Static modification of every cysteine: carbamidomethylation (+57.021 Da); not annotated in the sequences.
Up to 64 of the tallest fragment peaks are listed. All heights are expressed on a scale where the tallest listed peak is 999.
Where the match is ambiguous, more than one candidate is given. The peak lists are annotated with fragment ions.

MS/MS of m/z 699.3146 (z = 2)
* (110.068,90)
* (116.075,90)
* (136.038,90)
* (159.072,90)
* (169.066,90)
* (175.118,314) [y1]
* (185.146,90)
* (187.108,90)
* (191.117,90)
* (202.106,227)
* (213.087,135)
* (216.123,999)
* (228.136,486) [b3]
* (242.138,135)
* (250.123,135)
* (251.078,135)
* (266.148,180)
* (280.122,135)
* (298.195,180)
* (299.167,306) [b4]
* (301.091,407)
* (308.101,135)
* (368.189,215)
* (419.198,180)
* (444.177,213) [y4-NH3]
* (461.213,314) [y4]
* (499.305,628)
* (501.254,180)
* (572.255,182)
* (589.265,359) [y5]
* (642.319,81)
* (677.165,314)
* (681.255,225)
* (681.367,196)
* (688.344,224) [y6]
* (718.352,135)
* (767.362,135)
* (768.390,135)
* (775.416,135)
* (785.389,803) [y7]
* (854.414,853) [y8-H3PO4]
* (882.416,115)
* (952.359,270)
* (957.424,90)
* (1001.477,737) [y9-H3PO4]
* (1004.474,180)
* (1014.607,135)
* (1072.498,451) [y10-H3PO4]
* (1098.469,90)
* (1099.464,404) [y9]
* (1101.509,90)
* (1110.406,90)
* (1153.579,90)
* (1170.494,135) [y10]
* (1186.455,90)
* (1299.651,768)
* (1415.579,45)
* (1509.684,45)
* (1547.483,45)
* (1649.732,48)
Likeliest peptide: AGVAFS(ph)PVQNGDR [99%]
Formula: C56H89N18O22P
Theoretical neutral mass: 1396.6136 Da
Precursor error: +0.7 ppm
Matched intensity: 40%
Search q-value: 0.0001

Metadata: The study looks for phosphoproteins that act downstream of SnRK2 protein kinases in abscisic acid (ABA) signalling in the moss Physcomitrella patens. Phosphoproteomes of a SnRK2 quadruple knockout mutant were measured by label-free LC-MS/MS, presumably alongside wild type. Sample conditions: organism: Physcomitrella patens. Digested with trypsin. What were the spectra measured on? TripleTOF 5600.